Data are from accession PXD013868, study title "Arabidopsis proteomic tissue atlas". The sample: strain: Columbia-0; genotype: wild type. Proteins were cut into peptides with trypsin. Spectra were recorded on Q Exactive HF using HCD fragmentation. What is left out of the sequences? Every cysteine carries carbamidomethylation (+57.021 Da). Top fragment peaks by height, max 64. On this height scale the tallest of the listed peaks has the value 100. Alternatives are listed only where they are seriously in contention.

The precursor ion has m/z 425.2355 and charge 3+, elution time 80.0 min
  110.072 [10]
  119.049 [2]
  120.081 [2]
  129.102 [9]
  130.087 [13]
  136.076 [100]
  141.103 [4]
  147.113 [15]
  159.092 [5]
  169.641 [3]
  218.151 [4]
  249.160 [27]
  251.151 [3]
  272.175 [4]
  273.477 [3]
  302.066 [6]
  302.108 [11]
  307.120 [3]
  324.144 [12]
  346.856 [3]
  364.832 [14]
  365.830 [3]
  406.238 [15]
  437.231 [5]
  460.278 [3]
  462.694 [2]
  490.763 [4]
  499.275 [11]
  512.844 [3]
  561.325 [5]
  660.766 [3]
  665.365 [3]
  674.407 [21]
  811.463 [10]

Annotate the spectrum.
136.076 imm(Y), 249.160 a2, 674.407 y6, 406.238 y7²⁺, 147.113 y1, 130.087 y1-NH3, 324.144 int. WH, 499.275 y8²⁺, 811.463 y7, 110.072 imm(H), 129.102 y1-H2O, 561.325 y5, 159.092 imm(W), 437.231 int. LWH, 490.763 y8-NH3²⁺, 218.151 y2, 460.278 y4, 251.151 int. HL

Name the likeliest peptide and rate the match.
* YLWHLTELAK (confidence 0.99)

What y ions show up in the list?
y1, y2, y4, y5, y6, y7 and y8.